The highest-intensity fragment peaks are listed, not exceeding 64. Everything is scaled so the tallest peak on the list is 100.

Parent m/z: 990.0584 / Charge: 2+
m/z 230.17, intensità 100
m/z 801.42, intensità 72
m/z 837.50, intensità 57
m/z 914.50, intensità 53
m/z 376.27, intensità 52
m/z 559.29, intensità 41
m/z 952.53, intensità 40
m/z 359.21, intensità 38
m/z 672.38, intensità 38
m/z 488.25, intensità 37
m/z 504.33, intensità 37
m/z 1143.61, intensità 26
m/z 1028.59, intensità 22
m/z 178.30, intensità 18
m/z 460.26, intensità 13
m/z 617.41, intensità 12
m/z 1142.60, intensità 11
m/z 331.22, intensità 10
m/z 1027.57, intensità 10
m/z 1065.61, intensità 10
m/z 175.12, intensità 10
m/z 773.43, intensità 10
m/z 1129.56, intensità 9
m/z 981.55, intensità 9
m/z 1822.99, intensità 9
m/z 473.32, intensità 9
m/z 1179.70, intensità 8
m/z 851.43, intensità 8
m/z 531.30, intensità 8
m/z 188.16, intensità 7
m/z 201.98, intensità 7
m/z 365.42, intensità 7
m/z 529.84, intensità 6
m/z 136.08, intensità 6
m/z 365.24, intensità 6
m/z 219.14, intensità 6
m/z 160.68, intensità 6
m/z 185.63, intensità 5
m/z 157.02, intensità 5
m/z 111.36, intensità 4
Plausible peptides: {"[TMT6plex]-EEALELIN[Deamidated]GYIQK[TMT6plex]": 0.99}
Molecular formula: C84[13C]8H149N17[15N]2O28
Error: -0.3 ppm
Backbone bonds with an ion: 11 of 12
Observed mass: 1978.102 Da
Order taken from the database: G9-Y10
Annotated peaks:
mz,ion
136.08,imm. Y
230.17,tag ion
331.22,a1
359.21,b1
376.27,y1
460.26,a2
488.25,b2
504.33,y2
531.30,a3
559.29,b3
617.41,y3
672.38,b4
801.42,b5
837.50,y5
914.50,b6
952.53,y6
981.55,parent-NH3^2
1065.61,y7
1142.60,b8

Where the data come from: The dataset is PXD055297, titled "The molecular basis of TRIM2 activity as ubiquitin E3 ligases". Species listed for the study: Homo sapiens and Mus musculus. Conditions of this sample: method: TMT isobaric labelling, high pH reversed-phase fractionation, nanoLC-MS/MS DDA; fraction: fraction 10. Protease for the digest: trypsin. Dissociation method: HCD.